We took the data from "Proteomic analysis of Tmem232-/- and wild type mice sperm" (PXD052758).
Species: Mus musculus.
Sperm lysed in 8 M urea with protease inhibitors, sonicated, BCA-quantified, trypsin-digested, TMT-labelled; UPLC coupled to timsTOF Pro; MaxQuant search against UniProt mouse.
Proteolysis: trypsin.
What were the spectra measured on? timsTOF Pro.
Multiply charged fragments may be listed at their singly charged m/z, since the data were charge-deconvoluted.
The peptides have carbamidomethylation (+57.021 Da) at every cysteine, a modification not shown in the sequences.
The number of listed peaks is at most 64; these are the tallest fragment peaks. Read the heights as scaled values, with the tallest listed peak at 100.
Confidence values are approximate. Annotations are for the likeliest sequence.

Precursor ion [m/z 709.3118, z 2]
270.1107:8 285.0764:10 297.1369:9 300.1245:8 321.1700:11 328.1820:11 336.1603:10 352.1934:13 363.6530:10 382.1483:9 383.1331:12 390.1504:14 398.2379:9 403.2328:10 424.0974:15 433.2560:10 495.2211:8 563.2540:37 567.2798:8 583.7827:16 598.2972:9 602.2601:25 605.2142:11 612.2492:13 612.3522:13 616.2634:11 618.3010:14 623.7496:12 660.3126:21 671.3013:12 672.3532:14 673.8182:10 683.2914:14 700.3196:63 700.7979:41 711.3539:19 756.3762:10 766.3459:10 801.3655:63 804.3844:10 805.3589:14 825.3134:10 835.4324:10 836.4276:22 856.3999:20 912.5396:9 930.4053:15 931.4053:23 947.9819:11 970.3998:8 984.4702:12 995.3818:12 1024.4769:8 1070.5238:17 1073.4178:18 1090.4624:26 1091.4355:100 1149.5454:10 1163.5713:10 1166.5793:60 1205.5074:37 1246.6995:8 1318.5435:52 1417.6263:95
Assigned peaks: y3 (403.2328), y4 (563.2540), y5 (700.3196), y6 (801.3655), y7 (930.4053), y9^2 (602.2601), y10 (1318.5435), b3 (328.1820), y5-NH3 (683.2914), y8-NH3 (1073.4178), precursor-NH3^2 (700.7979)
Proposed peptide: VDLCETHCLDR
Certainty: high
Mods: only the fixed ones
Share of listed intensity explained: 28%
Cleavages seen: 8 of 10
Residues the ladder does not order: L9-R11